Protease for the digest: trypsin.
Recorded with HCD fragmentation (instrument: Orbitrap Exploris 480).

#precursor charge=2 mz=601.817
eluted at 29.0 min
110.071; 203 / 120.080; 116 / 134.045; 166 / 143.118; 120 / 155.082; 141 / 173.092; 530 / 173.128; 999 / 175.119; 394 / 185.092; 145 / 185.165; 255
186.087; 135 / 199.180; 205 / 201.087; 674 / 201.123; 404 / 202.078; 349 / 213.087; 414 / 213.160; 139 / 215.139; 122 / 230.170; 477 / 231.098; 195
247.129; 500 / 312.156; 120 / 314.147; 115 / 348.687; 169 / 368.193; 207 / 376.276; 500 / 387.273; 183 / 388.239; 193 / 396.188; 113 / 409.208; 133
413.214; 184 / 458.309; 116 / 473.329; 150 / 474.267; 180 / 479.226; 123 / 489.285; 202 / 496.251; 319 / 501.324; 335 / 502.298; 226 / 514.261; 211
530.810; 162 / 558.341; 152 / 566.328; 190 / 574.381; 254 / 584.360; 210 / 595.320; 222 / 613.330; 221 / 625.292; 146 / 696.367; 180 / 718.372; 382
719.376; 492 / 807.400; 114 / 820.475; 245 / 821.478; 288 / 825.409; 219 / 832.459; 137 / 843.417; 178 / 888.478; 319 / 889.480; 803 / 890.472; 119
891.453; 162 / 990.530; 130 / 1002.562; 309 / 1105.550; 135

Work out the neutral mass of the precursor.
1201.619 Da [(m/z − 1.00728) × 2].

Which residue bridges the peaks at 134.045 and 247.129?
The separation is 113.084, consistent with leucine or isoleucine (L/I) at residue mass 113.084.

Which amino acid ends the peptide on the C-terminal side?
Aspartate, symbol D.

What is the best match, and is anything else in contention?
TVGAGQVTEIID (almost certain, 99%)

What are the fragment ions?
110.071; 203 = n/a / 120.080; 116 = n/a / 134.045; 166 = y1 / 143.118; 120 = n/a / 155.082; 141 = n/a / 173.092; 530 = n/a / 173.128; 999 = a2 / 175.119; 394 = n/a / 185.092; 145 = n/a / 185.165; 255 = n/a
186.087; 135 = internal-GAG / 199.180; 205 = n/a / 201.087; 674 = n/a / 201.123; 404 = b2 / 202.078; 349 = n/a / 213.087; 414 = n/a / 213.160; 139 = n/a / 215.139; 122 = n/a / 230.170; 477 = n/a / 231.098; 195 = n/a
247.129; 500 = y2 / 312.156; 120 = n/a / 314.147; 115 = internal-GAGQ / 348.687; 169 = n/a / 368.193; 207 = b5-H2O / 376.276; 500 = n/a / 387.273; 183 = n/a / 388.239; 193 = n/a / 396.188; 113 = n/a / 409.208; 133 = n/a
413.214; 184 = n/a / 458.309; 116 = n/a / 473.329; 150 = n/a / 474.267; 180 = n/a / 479.226; 123 = n/a / 489.285; 202 = n/a / 496.251; 319 = b6-H2O / 501.324; 335 = n/a / 502.298; 226 = n/a / 514.261; 211 = b6
530.810; 162 = n/a / 558.341; 152 = n/a / 566.328; 190 = n/a / 574.381; 254 = n/a / 584.360; 210 = n/a / 595.320; 222 = b7-H2O / 613.330; 221 = b7 / 625.292; 146 = n/a / 696.367; 180 = b8-H2O / 718.372; 382 = n/a
719.376; 492 = n/a / 807.400; 114 = n/a / 820.475; 245 = n/a / 821.478; 288 = n/a / 825.409; 219 = b9-H2O / 832.459; 137 = n/a / 843.417; 178 = b9 / 888.478; 319 = n/a / 889.480; 803 = n/a / 890.472; 119 = n/a
891.453; 162 = n/a / 990.530; 130 = n/a / 1002.562; 309 = n/a / 1105.550; 135 = n/a

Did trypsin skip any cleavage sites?
No, none.

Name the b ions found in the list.
b2, b6, b7 and b9.